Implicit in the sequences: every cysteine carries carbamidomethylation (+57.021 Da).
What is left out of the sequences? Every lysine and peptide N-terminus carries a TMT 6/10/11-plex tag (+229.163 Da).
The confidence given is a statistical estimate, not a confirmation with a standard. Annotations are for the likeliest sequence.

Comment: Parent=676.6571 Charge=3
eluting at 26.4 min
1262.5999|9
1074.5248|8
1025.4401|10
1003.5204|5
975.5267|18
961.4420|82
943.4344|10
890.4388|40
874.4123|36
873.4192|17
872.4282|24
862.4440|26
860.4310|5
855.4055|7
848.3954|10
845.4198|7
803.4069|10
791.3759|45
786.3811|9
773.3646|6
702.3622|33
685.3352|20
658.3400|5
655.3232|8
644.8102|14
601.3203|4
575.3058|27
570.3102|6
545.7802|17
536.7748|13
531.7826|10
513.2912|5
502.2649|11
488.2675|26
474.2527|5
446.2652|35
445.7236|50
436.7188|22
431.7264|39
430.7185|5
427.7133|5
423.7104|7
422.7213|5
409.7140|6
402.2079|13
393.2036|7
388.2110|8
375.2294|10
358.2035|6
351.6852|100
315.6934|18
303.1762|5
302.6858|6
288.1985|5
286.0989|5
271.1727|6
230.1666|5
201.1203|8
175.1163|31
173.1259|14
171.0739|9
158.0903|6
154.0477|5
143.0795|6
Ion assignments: 175.1163 -> y1+ +R, 288.1985 -> y2+ +I, 375.2294 -> y3+ +S, 446.2652 -> y4+ +A, 575.3058 -> y5+ +E, 791.3759 -> y7+ +DT, 1025.4401 -> y9+ +SM(+15.99), 702.3622 -> b5+, 351.6852 -> b5++, 803.4069 -> b6+ +T, 402.2079 -> b6++, 890.4388 -> b7+ +S, 445.7236 -> b7++, 1003.5204 -> b8+ +I, 502.2649 -> b8++, 545.7802 -> b9++ +S, 158.0903 -> y1-NH3+, 271.1727 -> y2-NH3+, 358.2035 -> y3-NH3+, 658.3400 -> y6-H2O+, 773.3646 -> y7-H2O+, 874.4123 -> y8-CH4SO+, 961.4420 -> y9-CH4SO+, 1074.5248 -> y10-CH4SO+, 1262.5999 -> y12-CH4SO+, 513.2912 -> b3-NH3+, 570.3102 -> b4-NH3+, 685.3352 -> b5-NH3+, 786.3811 -> b6-NH3+, 393.2036 -> b6-H2O++, 872.4282 -> b7-H2O+, 873.4192 -> b7-NH3+, 436.7188 -> b7-H2O++, 536.7748 -> b9-H2O++, 862.4440 -> a7+, 975.5267 -> a8+, 655.3232 -> precursor-CH4SO+++, 173.1259 -> internal SI-CO, 201.1203 -> internal SI, 230.1666 -> tag ion
Sequence: RGSGDTSISM(+15.99)DTEASIR
Reliability: 99%
Could also be: none
Calculated mass: 2026.9792 Da
Mass error: -14.7 ppm
Matched intensity: 78%
Bond coverage: 11 of 16
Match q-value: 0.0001
Protein: Leucine-rich repeat flightless-interacting protein 1 (Lrrfip1, Q3UZ39)
Residues: 86-102
Organism: Mus musculus
Order not fixed by the main ion series: R1-D5, D11-T12

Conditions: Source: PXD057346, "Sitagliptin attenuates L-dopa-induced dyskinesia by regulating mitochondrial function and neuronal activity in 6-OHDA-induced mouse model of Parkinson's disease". Sample origin: Mus musculus. Recorded for this sample: run type: fraction series; material: striatum; mixed conditions: vehicle + L-dopa and sitagliptin + L-dopa; fraction: fraction 01. Proteolysis: trypsin. Recorded with HCD fragmentation (instrument: Orbitrap Exploris 240).